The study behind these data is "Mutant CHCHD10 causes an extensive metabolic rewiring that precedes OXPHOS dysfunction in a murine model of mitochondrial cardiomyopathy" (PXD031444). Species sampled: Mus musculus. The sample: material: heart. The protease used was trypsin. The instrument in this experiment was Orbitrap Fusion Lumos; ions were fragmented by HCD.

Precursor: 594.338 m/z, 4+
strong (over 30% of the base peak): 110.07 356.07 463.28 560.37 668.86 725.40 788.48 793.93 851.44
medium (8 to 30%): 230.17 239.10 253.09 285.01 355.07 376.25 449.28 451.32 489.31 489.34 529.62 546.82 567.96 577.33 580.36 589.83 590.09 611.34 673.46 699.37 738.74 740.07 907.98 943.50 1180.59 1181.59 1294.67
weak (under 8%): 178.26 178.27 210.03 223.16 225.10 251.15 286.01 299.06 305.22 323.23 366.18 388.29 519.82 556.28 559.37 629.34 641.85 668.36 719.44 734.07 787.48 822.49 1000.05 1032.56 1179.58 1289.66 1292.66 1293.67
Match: [TMTpro]-ALAIDHLN[Deamidated]EDQLREK[TMTpro]
Est. probability: 99%
Modifications: a TMTpro tag on the N-terminus, deamidation on N8 and a TMTpro tag on K15
Formula: C91[13C]14H174N24[15N]4O33
Calculated monoisotopic mass: 2373.3149 Da
Cleavages seen: 12 of 14
Protein: Troponin T, cardiac muscle (Tnnt2, P50752)
Residues: 231-245
Species: Mus musculus
Observed mass: 2373.323 Da
Residues the ladder does not order: Q11-R13
Identified fragments: 110.07 immonium H, 223.16 internal HL-CO, 225.10 internal DH-CO, 251.15 internal HL, 253.09 internal DH, 305.22 tag ion, 366.18 internal IDH, 376.25 b1, 451.32 y1, 463.28 b6^2+, 489.31 y5^2+, 489.34 b2, 519.82 b7^2+, 529.62 y10^3+, 546.82 y6^2+, 560.37 b3, 567.96 y11^3+, 577.33 b8^2+, 580.36 y2, 589.83 prec-H2O^4+, 590.09 prec-NH3^4+, 611.34 y7^2+, 629.34 y13^3+, 641.85 b9^2+, 668.86 y8^2+, 673.46 b4, 699.37 b10^2+, 719.44 y3-NH3, 725.40 y9^2+, 788.48 b5, 793.93 y10^2+, 851.44 y11^2+, 907.98 y12^2+, 943.50 y13^2+, 1000.05 y14^2+